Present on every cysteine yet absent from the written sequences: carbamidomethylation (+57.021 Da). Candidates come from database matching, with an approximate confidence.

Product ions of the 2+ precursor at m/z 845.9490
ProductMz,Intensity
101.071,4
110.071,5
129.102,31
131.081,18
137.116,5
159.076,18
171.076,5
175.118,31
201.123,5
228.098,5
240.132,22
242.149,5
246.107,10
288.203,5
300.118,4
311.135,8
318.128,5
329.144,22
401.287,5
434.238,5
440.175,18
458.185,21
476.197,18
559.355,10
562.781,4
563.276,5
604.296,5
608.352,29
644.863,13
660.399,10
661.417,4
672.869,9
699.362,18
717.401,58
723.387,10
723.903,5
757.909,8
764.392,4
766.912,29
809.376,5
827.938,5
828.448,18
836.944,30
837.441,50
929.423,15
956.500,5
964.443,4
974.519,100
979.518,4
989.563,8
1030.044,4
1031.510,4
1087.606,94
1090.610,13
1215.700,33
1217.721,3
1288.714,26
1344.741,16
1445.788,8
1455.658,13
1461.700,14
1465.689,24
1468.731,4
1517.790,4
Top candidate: SASTEKLEQGTSALIR - almost certain, 99%
Elemental formula: C70H123N21O27
Calculated monoisotopic mass: 1689.8897 Da
Explained intensity: 64%
Bonds covered: 11 of 15
Species: Homo sapiens
Observed mass: 1689.883 Da
Order taken from the database: S1-A2, E8-G10, S12-A13
Assigned peaks: 101.071 (Q immonium) | 131.081 (a2) | 159.076 (b2) | 175.118 (y1) | 228.098 (b3-H2O) | 246.107 (b3) | 288.203 (y2) | 300.118 (internal-STE-H2O) | 318.128 (internal-STE) | 329.144 (b4-H2O) | 401.287 (y3) | 458.185 (b5-H2O) | 476.197 (b5) | 559.355 (y5) | 604.296 (b6) | 608.352 (y11++) | 660.399 (y6) | 672.869 (y12++) | 699.362 (b7-H2O) | 757.909 (y14-H2O++) | 766.912 (y14++) | 828.448 (y8-NH3) | 836.944 (p-H2O++) | 837.441 (p-NH3++) | 956.500 (y9-H2O) | 974.519 (y9) | 1031.510 (b10) | 1087.606 (y10) | 1215.700 (y11) | 1344.741 (y12) | 1445.788 (y13)

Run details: Source organism: Homo sapiens. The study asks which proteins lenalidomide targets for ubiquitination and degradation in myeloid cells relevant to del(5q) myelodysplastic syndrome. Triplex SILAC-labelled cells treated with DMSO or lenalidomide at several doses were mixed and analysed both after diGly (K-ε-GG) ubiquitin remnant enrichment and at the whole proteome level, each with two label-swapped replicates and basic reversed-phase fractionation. Sample details: extract: whole proteome; method: triplex SILAC (light/medium/heavy), basic reversed-phase fractionation, Q Exactive; silac mix: light lenalidomide 1 uM, medium lenalidomide 10 uM, heavy DMSO; fraction: 22. The protease here was trypsin. Fragmentation type: HCD.